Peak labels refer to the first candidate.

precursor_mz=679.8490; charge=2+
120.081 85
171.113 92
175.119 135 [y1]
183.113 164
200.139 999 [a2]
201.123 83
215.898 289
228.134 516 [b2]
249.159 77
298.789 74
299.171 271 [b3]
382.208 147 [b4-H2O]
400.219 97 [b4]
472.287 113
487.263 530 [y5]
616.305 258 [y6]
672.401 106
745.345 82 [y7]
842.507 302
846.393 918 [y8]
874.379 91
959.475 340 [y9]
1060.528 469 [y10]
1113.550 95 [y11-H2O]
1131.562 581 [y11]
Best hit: NIATITEEPASGR (confidence 99%)
Chemical formula: C56H95N17O22; Monoisotopic mass: 1357.6838 Da; Error: -0.2 ppm; Matched intensity: 79%; Backbone bonds with an ion: 8 of 12; Protein match: Vitellogenin (AWC38_SpisGene2954, A0A2B4SSW5); Protein positions: 1368-1380; Taxon: Stylophora pistillata; Measured neutral mass: 1357.683 Da; Residues the ladder does not order: N1-I2, P9-G12

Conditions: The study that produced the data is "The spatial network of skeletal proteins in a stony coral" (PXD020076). The sample comes from Stylophora pistillata. Experimental condition: material: skeleton (cleaned skeletal powder); treatment: BS3 cross-linking; extract: EDTA-soluble skeletal organic matrix. Digested with trypsin. The spectra were recorded on Q Exactive HF.